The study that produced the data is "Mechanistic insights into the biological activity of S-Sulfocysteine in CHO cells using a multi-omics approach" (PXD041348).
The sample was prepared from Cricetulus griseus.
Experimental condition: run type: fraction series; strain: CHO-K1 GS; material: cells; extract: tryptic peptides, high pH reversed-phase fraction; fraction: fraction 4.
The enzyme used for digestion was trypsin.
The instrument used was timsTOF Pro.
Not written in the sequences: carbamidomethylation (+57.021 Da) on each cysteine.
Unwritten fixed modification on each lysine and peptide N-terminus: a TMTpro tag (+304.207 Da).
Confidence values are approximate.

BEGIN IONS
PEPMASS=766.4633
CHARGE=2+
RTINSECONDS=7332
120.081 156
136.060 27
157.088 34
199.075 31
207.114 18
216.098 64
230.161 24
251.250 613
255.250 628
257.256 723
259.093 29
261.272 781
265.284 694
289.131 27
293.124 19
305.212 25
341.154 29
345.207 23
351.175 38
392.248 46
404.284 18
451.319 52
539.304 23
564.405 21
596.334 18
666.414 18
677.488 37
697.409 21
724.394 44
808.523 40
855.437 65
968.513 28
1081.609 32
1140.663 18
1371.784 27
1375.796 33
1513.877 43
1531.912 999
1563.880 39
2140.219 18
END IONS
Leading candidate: SFGQMLLK - 0.90
Modifications: only the fixed ones
Chemical formula: C58[13C]14H120N12[15N]4O17S
Calculated monoisotopic mass: 1530.9089 Da
Matched intensity: 28%
Bonds covered: 6 of 7
Source protein: Centromere/kinetochore protein zw10 homolog (Zw10, G3ILM5)
Location: 243-250
Protein's organism: Cricetulus griseus
Precursor neutral mass: 1530.912 Da
Stretches of unproven order: F2-G3
What each peak is:
m/z 120.081: Imm-F
m/z 305.212: intact tag
m/z 392.248: b(1)
m/z 451.319: y(1)
m/z 564.405: y(2)
m/z 596.334: b(3)
m/z 677.488: y(3)
m/z 724.394: b(4)
m/z 808.523: y(4)
m/z 855.437: b(5)
m/z 968.513: b(6)
m/z 1081.609: b(7)
m/z 1140.663: y(7)
m/z 1531.912: p